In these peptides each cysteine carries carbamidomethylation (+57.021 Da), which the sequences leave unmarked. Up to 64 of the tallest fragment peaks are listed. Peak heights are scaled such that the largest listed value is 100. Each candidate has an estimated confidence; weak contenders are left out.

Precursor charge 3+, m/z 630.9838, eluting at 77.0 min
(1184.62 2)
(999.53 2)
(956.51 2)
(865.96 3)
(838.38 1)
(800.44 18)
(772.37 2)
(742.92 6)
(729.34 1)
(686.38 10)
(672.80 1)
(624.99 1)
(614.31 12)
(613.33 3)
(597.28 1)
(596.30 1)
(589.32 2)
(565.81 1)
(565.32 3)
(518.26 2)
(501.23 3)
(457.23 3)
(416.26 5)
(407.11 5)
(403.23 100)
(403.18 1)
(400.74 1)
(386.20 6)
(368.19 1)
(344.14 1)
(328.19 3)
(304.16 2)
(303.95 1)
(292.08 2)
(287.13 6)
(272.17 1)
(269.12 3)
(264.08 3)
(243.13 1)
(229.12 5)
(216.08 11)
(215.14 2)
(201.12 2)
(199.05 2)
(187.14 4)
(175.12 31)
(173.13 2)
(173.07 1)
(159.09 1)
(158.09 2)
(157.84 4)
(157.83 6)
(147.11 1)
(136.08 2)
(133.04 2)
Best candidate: CMDILELSERLDLQR - 0.99
Molecular formula: C78H135N23O27S2
Theoretical neutral mass: 1889.9339 Da
Error: -2.3 ppm
Intensity explained: 32%
From protein: Ryanodine receptor 1 (Ryr1, E9PZQ0)
Observed mass: 1889.930 Da
Residues whose order the peaks leave open: L5-E6, L7-E9, R10-D12, L13-Q14
Fragment assignments: 133.04 = a1, 158.09 = y1-NH3, 175.12 = y1, 264.08 = a2, 292.08 = b2, 400.74 = y6++, 407.11 = b3, 416.26 = y3, 565.32 = y9++, 624.99 = precursor-H2O+++, 686.38 = y11++, 729.34 = b12-H2O++, 742.92 = y12++, 800.44 = y13++, 865.96 = y14++, 999.53 = y8-NH3

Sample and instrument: Source species: Mus musculus. The protease here was trypsin. Run on Q Exactive HF, fragmented with HCD.